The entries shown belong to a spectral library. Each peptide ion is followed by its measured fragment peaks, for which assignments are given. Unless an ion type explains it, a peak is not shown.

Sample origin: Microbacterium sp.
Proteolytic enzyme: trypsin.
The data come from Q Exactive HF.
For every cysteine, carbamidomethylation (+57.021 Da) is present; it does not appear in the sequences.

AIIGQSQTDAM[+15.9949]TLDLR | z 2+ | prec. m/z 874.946
288.202: 100% <y2>
157.133: 72% <a2>
185.129: 68% <b2>
1266.590: 55% <y11>
299.172: 45% <internal IGQ>
1451.665: 38% <y13>
175.119: 35% <y1>
1051.506: 33% <y9>
1202.599: 30% <y11-CH4SO>
950.460: 18% <y8>
298.212: 18% <b3>
403.233: 16% <y3>
835.444: 12% <y7>
216.099: 9% <internal QS>
Estimated probability: 0.99

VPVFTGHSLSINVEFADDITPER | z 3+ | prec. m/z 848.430
1063.501: 100% <y9>
845.400: 83% <y7>
916.438: 82% <y8>
1192.553: 71% <y10>
401.214: 67% <y3>
197.128: 60% <b2>
615.346: 56% <y5>
730.373: 51% <y6>
502.262: 50% <y4>
175.119: 40% <y1>
1252.676: 31% <b12>
384.188: 23% <y3-NH3>
343.163: 21% <internal NVE>
214.119: 20% <internal NV>
186.124: 19% <internal NV-CO>
1291.618: 19% <y11>
1405.648: 18% <y12>
201.123: 18% <internal SL>
1174.537: 17% <y10-H2O>
1025.540: 16% <b10>
1120.607: 16% <b11-H2O>
1138.630: 16% <b11>
1007.523: 14% <b10-H2O>
296.197: 13% <b3>
938.504: 13% <b9>
825.418: 12% <b8>
229.118: 12% <internal VE>
228.135: 11% <internal IN>
Estimated probability: 0.99

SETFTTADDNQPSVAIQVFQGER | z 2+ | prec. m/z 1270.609
1330.710: 100% <y12>
1047.568: 43% <y9>
863.431: 25% <y7>
636.310: 23% <y5>
1802.872: 21% <y16>
1210.472: 15% <b11>
175.119: 8% <y1>
1687.833: 8% <y15>
976.521: 8% <y8>
300.118: 7% <b3-H2O>
735.382: 7% <y6>
1572.787: 7% <y14>
318.129: 7% <b3>
249.123: 6% <internal TF>
1233.668: 6% <y11>
1873.869: 6% <y17>
361.186: 6% <y3>
489.242: 5% <y4>
Estimated probability: 0.90

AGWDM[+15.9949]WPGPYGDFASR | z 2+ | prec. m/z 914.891
1066.493: 100% <y10>
159.091: 14% <immonium W>
699.286: 13% <b6-CH4SO>
175.118: 13% <y1>
969.436: 12% <y9>
136.075: 11% <immonium Y>
912.418: 8% <y8>
480.256: 7% <y4>
513.209: 4% <b5-CH4SO>
577.208: 3% <b5>
652.306: 3% <y6>
263.070: 3% <internal DM[+15.9949]>
158.091: 2% <y1-NH3>
430.170: 2% <b4>
Estimated probability: 0.99